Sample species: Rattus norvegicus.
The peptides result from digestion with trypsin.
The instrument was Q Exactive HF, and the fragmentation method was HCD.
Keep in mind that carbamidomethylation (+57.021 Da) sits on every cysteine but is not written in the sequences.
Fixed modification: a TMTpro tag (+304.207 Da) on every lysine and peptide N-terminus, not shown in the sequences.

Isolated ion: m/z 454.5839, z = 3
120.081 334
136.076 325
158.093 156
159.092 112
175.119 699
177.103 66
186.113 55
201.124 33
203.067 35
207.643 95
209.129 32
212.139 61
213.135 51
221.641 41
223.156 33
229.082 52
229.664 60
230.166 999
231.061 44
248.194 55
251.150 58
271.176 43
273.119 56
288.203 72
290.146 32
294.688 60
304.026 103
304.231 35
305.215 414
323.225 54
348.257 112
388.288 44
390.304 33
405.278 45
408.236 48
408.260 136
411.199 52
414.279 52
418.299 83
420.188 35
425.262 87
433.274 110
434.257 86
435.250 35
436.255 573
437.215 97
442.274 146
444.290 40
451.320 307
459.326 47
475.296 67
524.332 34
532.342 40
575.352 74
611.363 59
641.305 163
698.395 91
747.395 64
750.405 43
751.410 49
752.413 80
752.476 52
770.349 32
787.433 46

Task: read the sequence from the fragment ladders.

The precursor is at m/z 454.5839, its charge is 3+, and its neutral mass is 1360.730 Da.

y ions: C-terminus first, starting mass water plus a proton (19.018):
y1 175.119: +156.101 = R
y2 288.203: +113.084 = L/I
y3 425.262: +137.059 = H
y4 524.332: +99.070 = V
y5 611.363: +87.031 = S
y6 698.395: +87.032 = S
The whole peptide (MH+) lies 663.34 above the last y ion, matching an unread stretch

Result: <663.34>SSVHLR, incomplete where a mass is shown. Mass does not tell L from I, so L stands for either.

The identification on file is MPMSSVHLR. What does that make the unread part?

Gap 663.34 -> [TMTpro]-MPM (663.341)
The peptide's calculated mass is 1360.728 Da.

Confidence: 99%
Assigned peaks: 175.119 [y1], 436.255 [b1], 305.215 [cleaved tag], 158.093 [y1-NH3], 408.260 [a1], 698.395 [y6], 425.262 [y3], 288.203 [y2], 611.363 [y5], 411.199 [internal SSVH], 213.135 [y3^2], 408.236 [y3-NH3], 271.176 [y2-NH3], 524.332 [y4]